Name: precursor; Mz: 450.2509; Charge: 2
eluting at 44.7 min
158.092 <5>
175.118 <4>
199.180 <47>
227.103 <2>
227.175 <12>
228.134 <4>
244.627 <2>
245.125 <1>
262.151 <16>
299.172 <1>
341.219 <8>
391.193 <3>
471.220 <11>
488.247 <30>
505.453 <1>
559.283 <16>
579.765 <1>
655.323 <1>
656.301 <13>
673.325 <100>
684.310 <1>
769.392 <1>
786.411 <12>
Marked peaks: y1 +R at 175.118; y2 +S at 262.151; y3 +E at 391.193; y4 +P at 488.247; y4 2+ at 244.627; y5 +A at 559.283; y6 +N at 673.325; y7 +I at 786.411; b2 +II at 227.175; b3 +N at 341.219; y1-NH3 at 158.092; y2-NH3 at 245.125; y4-NH3 at 471.220; y6-NH3 at 656.301; a2 at 199.180; int. PE at 227.103; int. IN at 228.134; int. INA at 299.172
Possible peptides:
  IINAPESR (confidence 99%)
Mods: none
Theoretical neutral mass: 898.4872 Da
Share of listed intensity explained: 98%
Bonds covered: 7 of 7
Source protein: Type 2 DNA topoisomerase 6 subunit B (top6B, Q6MJB6)
Residues: 494-501
Measured neutral mass: 898.487 Da
Order not fixed by the main ion series: none

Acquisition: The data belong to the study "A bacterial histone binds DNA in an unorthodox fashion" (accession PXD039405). The sample: organism: Bdellovibrio bacteriovorus; material: cells; extract: whole cell extract; method: Q Exactive, HCD, 120 min gradient. The digestion used trypsin. Spectra were acquired by HCD fragmentation.